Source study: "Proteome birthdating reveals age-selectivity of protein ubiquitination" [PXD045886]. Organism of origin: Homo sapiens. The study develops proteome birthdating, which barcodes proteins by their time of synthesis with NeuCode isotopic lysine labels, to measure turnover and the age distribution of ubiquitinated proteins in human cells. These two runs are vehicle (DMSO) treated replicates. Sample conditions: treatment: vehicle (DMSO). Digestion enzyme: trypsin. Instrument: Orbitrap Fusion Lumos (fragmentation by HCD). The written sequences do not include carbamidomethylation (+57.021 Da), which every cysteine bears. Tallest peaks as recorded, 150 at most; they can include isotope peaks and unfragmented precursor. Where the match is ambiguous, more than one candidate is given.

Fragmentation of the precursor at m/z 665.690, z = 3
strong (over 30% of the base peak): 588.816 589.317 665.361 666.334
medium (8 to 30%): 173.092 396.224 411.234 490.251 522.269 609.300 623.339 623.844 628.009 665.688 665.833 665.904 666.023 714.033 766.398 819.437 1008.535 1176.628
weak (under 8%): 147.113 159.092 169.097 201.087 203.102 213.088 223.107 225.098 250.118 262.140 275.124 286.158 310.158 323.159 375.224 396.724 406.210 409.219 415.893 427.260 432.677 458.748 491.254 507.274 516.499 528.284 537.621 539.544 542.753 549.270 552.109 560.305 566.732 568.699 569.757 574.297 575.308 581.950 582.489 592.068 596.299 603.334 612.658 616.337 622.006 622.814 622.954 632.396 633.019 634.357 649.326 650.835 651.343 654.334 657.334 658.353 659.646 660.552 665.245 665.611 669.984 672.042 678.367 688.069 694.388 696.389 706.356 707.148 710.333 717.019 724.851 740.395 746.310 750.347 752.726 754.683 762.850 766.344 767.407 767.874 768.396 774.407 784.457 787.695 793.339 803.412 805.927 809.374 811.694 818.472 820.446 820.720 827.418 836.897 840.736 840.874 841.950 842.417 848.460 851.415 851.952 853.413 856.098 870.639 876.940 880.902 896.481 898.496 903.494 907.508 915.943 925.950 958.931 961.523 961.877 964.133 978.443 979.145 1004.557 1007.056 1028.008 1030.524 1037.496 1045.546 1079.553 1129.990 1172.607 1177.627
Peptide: AELAHSPLPAK[+114.0429]YIDLDK
Reliability: 0.99
Molecular formula: C90H143N23O28
Monoisotopic mass: 1994.0473 Da
Explained intensity: 30%
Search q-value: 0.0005
Species: Homo sapiens
Peak assignments: 147.113 = y1, 173.092 = a2, 201.087 = b2, 262.140 = y2, 375.224 = y3, 409.219 = int. LAHS, 411.234 = int. PAK[+114.0429], 458.748 = b9(2+), 490.251 = y4, 491.254 = y4 iso1, 522.269 = b5, 574.297 = int. PAK[+114.0429]Y, 588.816 = y9(2+), 589.317 = y9(2+) iso1, 603.334 = y5, 609.300 = b6, 665.688 = prec(3+), 666.023 = prec(3+) iso1, 706.356 = b7, 766.398 = y6, 767.407 = y6 iso1, 805.927 = y13(2+), 819.437 = b8, 820.446 = b8 iso1, 1008.535 = y7, 1176.628 = y9, 1177.627 = y9 iso1